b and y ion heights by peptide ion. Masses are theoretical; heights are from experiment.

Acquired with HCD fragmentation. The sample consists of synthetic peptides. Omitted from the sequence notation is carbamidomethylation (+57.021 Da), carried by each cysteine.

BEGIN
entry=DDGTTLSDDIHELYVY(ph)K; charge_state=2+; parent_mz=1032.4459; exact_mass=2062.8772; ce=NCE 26
peak_mz;relative abundance;Annotation
390.1425;72;y2
489.2109;44;y3
652.2742;37;y4
765.3583;16;y5
787.8605;15;y12(2+)
838.3844;62;y13(2+)
894.4009;20;y6
917.4189;100;y15(2+)
974.9324;22;y16(2+)
1031.4597;50;y7
1259.5708;22;y9
1299.5336;16;b12
1374.5978;14;y10
1412.6176;38;b13
1461.6298;82;y11
1575.6809;42;b14
END

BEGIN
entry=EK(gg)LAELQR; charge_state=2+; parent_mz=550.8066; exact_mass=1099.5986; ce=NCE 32
peak_mz;relative abundance;Annotation
175.1190;12;y1
303.1775;13;y2
372.1878;10;b2
416.2616;26;y3
485.2718;16;b3
486.2853;7;y7(2+)
545.3042;33;y4
556.3090;1;b4
616.3413;83;y5
729.4254;100;y6
END

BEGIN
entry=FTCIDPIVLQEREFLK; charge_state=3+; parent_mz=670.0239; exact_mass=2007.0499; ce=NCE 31
peak_mz;relative abundance;Annotation
147.1128;12;y1
249.1234;20;b2
260.1969;6;y2
407.2653;3;y3
409.1540;9;b3
581.3350;8;y9(2+)
637.8770;3;y10(2+)
686.4034;100;y11(2+)
692.4090;3;y5
743.9169;64;y12(2+)
800.4589;37;y13(2+)
821.4516;6;y6
880.4742;63;y14(2+)
930.9980;20;y15(2+)
949.5101;12;y7
1062.5942;15;y8
1161.6626;11;y9
1274.7467;2;y10
1371.7994;10;y11
1486.8264;4;y12
END

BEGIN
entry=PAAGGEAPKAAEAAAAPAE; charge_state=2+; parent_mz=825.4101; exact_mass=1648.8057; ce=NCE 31
peak_mz;relative abundance;Annotation
148.0604;3;y1
169.0972;36;b2
219.0975;10;y2
240.1343;9;b3
297.1557;2;b4
316.1503;100;y3
387.1874;17;y4
483.2198;7;b6
525.7643;2;b12(2+)
554.2569;14;b7
561.2829;5;b13(2+)
596.8015;13;b14(2+)
632.3200;14;b15(2+)
667.8386;5;b16(2+)
751.8835;2;b18(2+)
779.4046;3;b9
850.4418;4;b10
921.4789;5;b11
1050.5215;3;b12
1096.5634;2;y12
1121.5586;4;b13
1192.5957;7;b14
1263.6328;12;b15
1334.6699;41;b16
END

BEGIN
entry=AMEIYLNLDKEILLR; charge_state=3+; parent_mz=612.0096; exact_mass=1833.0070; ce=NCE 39
peak_mz;relative abundance;Annotation
175.1190;44;y1
203.0849;74;b2
288.2030;15;y2
332.1275;34;b3
386.2580;7;y6(2+)
401.2871;29;y3
443.7715;7;y7(2+)
500.3135;9;y8(2+)
514.3712;44;y4
557.3350;35;y9(2+)
613.8770;35;y10(2+)
643.4138;52;y5
695.4086;38;y11(2+)
751.9507;10;y12(2+)
771.5087;84;y6
816.4720;7;y13(2+)
886.5356;93;y7
999.6197;55;y8
1113.6626;100;y9
1226.7467;43;y10
1389.8101;21;y11
END

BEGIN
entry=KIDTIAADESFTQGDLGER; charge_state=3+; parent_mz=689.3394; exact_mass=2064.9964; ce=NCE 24
peak_mz;relative abundance;Annotation
175.1190;7;y1
242.1863;2;b2
304.1616;4;y2
357.2133;5;b3
361.1830;19;y3
387.6907;8;y7(2+)
414.7267;1;b8(2+)
438.2145;20;y8(2+)
458.2609;2;b4
474.2671;16;y4
479.2480;3;b9(2+)
511.7487;7;y9(2+)
522.7640;7;b10(2+)
555.2647;2;y10(2+)
571.3450;14;b5
589.2940;15;y5
596.2982;2;b11(2+)
642.3821;12;b6
646.3155;100;y6
646.8221;14;b12(2+)
710.8514;3;b13(2+)
713.4192;16;b7
774.3741;53;y7
796.8755;3;b15(2+)
828.4462;13;b8
875.4218;55;y8
957.4888;14;b9
1022.4902;13;y9
1044.5208;27;b10
1109.5222;8;y10
1191.5892;17;b11
1292.6368;4;b12
END